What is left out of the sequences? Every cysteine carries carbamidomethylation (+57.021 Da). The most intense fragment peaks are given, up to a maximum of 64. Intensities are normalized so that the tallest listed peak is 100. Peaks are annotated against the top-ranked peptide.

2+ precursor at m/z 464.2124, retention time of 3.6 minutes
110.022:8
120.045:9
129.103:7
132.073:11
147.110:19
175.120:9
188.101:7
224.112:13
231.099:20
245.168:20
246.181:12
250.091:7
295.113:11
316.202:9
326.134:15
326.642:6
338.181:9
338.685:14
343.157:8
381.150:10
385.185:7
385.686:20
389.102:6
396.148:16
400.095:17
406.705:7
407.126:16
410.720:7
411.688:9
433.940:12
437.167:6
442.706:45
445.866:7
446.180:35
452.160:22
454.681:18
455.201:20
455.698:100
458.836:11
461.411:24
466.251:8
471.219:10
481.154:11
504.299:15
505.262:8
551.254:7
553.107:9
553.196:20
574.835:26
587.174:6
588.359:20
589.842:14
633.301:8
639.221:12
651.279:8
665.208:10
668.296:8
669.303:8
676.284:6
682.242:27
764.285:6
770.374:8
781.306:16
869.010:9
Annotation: y(1)-H2O+ = 129.103; y(1)+ = 147.110; y(2)+ = 246.181; b(2)+ = 295.113; y(6)++ = 385.686; int. HEE = 396.148; b(3)-NH3+ = 407.126; parent-H2O++ = 455.201; parent-NH3++ = 455.698; b(4)+ = 553.196; y(5)+ = 633.301; b(5)-NH3+ = 665.208; b(5)+ = 682.242; b(6)-NH3+ = 764.285; y(6)+ = 770.374; b(6)+ = 781.306
Peptide matches:
#1 (+43.01)-NHEEEVK - 85%
Modified residues: carbamylation on the N-terminus; Theoretical neutral mass: 926.4094 Da; Precursor error: +0.9 ppm; Matched intensity: 35%; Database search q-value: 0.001; Source protein: Keratin, type I cytoskeletal 18 (KRT18, P05783); Position in protein: 216-222; Species: Homo sapiens; Measured neutral mass: 926.410 Da; Order taken from the database: none

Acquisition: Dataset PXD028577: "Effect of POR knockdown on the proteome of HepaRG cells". Sampled organism(s): Homo sapiens. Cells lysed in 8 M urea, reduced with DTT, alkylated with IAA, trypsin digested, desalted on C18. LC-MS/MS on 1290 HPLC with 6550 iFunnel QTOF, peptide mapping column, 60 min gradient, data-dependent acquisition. Experimental condition: strain: HepaRG; material: differentiated HepaRG cells; genotype: vector control. Proteolysis was carried out with trypsin. The instrument used was 6550 iFunnel Q-TOF LC/MS.